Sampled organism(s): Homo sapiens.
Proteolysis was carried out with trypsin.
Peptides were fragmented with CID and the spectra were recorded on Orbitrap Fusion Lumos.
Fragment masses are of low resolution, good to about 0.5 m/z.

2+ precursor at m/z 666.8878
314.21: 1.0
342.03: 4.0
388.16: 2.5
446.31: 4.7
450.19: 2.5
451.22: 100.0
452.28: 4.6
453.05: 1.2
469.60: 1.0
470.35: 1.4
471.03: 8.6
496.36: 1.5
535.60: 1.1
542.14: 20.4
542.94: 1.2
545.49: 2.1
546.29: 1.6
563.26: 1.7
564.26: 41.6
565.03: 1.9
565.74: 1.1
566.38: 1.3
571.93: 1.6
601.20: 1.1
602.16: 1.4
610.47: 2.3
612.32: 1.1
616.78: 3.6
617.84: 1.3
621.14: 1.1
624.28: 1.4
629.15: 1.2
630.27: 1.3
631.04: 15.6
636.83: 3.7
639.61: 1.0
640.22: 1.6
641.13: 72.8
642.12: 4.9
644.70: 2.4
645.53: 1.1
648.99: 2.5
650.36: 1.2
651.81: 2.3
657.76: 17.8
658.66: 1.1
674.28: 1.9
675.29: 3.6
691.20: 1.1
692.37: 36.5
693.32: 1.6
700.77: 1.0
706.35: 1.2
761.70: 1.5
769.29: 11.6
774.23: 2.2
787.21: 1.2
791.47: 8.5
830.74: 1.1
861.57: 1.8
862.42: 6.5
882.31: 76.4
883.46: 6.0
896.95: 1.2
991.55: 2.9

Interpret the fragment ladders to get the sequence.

At charge 2+, a precursor m/z of 666.8878 gives a neutral mass of 1331.761 Da.

y-ion series, C-terminus onward, starting at 19.018 (water plus a proton):
y1 451.22: +432.20 = K(+304.21)
y2 564.26: +113.04 = L/I
y3 692.37: +128.11 = Q
y4 791.47: +99.10 = V
y5 862.42: +70.95 = A
y6 991.55: +129.13 = E
From the end of the y ladder to the whole peptide (MH+): 341.22 = an unassigned stretch

Reading from the N-terminal end, the b series starts at a proton (1.007):
b ion 342.03: +341.02 = an unassigned stretch
b ion 471.03: +129.00 = E
b ion 542.14: +71.11 = A
b ion 641.13: +98.99 = V
b ion 769.29: +128.16 = Q
b ion 882.31: +113.02 = L/I
Between the last b ion and the whole peptide (MH+ - H2O): 432.45 = K(+304.21)

What the steps support is [gap 341.02]EAVQLK[TMTpro]; they leave the rest open. Read L as L or I.

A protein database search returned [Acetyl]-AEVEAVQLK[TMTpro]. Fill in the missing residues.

341.02: [Acetyl]-AEV, 341.159 by calculation
Total: 1331.762 Da calculated, 1331.761 Da from the precursor.

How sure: confident, 99%
Peak annotations:
451.22 → y1
882.31 → b8
641.13 → b6
564.26 → y2
692.37 → y3
542.14 → b5
657.76 → p-H2O++
769.29 → b7
471.03 → b4
791.47 → y4
862.42 → y5
883.46 → b8 M+1
642.12 → b6 M+1
452.28 → y1 M+1
342.03 → b3
675.29 → y3-NH3
991.55 → y6
610.47 → y8++
693.32 → y3 M+1
542.94 → b5 M+1